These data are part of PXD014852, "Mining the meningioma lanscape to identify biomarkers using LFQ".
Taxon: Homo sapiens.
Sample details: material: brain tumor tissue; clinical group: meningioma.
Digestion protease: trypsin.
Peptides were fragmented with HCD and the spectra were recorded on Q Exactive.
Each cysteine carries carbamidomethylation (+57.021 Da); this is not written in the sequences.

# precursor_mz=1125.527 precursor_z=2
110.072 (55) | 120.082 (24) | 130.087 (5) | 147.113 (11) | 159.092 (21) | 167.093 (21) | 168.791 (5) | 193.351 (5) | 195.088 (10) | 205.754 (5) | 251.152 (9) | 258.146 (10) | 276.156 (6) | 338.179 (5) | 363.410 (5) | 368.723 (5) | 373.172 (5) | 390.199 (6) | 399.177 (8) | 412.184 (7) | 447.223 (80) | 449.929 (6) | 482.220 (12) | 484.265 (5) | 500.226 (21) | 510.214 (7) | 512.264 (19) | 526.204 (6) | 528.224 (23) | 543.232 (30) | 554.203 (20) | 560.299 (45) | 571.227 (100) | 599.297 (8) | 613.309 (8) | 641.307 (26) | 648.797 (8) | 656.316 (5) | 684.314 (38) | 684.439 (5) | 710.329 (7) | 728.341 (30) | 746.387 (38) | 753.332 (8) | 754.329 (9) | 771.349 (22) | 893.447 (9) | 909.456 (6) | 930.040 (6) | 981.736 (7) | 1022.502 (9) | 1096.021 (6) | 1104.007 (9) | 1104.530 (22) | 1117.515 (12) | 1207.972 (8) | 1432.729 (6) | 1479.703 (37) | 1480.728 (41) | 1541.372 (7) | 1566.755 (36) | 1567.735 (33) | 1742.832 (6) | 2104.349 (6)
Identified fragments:
y1	147.11
y2	276.16
y3	390.20
y4	447.22
y5	560.30
y6	746.39
y7	893.45
y8	1022.50
y11^2+	641.31
y13	1479.70
y14	1566.76
b5	571.23
b6	684.31
b7	771.35
y1-NH3	130.09
y2-H2O	258.15
y3-NH3	373.17
b7-H2O	753.33
a5	543.23
a6	656.32
internal-GH-CO	167.09
internal-GH	195.09
internal-HL	251.15
internal-GFGH	399.18
H immonium	110.07
F immonium	120.08
W immonium	159.09
Best candidate: [+43.0058]-EGFGHLSPTGTTEFWLGNEK
Reliability: 0.80
Observed mass: 2249.039 Da